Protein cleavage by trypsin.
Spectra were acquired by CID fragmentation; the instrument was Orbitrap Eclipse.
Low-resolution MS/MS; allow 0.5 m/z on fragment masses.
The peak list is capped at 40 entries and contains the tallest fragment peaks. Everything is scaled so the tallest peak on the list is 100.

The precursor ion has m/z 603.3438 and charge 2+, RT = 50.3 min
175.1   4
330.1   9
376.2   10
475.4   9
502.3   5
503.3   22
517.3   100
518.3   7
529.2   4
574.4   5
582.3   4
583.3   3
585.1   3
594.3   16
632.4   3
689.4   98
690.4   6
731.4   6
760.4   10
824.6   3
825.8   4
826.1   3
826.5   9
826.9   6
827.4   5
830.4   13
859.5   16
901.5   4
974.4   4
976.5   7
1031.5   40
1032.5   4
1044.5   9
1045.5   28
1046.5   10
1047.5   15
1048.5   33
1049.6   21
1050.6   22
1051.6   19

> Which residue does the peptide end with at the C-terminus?
Arginine (R).

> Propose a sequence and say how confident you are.
(tmtpro)-AVVDAVGDR 99%

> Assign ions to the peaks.
ion	m/z
y1+	175.1
y3-NH3+	330.1
b1+	376.2
b2+	475.4
y5+	517.3
y5+ iso1	518.3
b3+	574.4
parent-H2O++	594.3
y6+	632.4
b4+	689.4
b4+ iso1	690.4
y7+	731.4
b5+	760.4
y8+	830.4
b6+	859.5
b8+	1031.5
b8+ iso1	1032.5